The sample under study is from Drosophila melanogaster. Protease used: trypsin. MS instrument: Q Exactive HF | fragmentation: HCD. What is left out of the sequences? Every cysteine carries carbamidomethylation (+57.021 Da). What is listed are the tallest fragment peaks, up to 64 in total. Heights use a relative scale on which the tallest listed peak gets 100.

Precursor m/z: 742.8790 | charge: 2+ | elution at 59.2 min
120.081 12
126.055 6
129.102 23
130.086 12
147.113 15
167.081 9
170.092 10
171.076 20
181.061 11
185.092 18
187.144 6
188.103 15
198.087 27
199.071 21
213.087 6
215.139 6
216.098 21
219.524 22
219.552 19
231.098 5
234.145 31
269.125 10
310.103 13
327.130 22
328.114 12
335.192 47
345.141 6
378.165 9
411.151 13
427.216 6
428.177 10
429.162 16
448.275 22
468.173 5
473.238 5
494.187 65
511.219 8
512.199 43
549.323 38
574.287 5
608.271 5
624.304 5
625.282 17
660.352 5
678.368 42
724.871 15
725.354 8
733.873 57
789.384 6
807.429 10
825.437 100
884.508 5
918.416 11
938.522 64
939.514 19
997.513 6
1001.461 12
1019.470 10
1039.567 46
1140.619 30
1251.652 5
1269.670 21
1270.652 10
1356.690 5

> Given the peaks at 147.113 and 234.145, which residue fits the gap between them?
Difference 87.032, in line with serine (S) (residue mass 87.032).

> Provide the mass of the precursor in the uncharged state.
1483.743 Da, from (m/z − 1.00728) × 2.

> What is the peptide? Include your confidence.
QSETTLFETLTSK, secure, 99%

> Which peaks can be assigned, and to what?
825.437 -> y7; 938.522 -> y8; 733.873 -> precursor-H2O(2+); 335.192 -> y3; 1039.567 -> y9; 678.368 -> y6; 549.323 -> y5; 234.145 -> y2; 1140.619 -> y10; 198.087 -> b2-H2O; 129.102 -> y1-H2O; 327.130 -> b3-H2O; 448.275 -> y4; 216.098 -> b2; 1269.670 -> y11; 199.071 -> b2-NH3; 429.162 -> b4-NH3; 188.103 -> a2; 147.113 -> y1; 130.086 -> y1-NH3; 120.081 -> Imm-F; 328.114 -> b3-NH3; 918.416 -> b8-H2O; 428.177 -> b4-H2O; 1019.470 -> b9-H2O; 807.429 -> y7-H2O; 378.165 -> FET internal; 789.384 -> b7-H2O; 213.087 -> ET-H2O internal; 345.141 -> b3; 187.144 -> TL-CO internal; 215.139 -> TL internal; 231.098 -> ET internal; 1356.690 -> y12; 660.352 -> y6-H2O; 1251.652 -> y11-H2O

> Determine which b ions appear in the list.
b2 and b3.

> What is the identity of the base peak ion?
That's y7 at m/z 825.437, in other words the last 7 residues (FETLTSK), charge 1+.

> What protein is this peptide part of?
Microtubule-associated protein futsch (futsch, Q9W596), residues 4271 to 4283.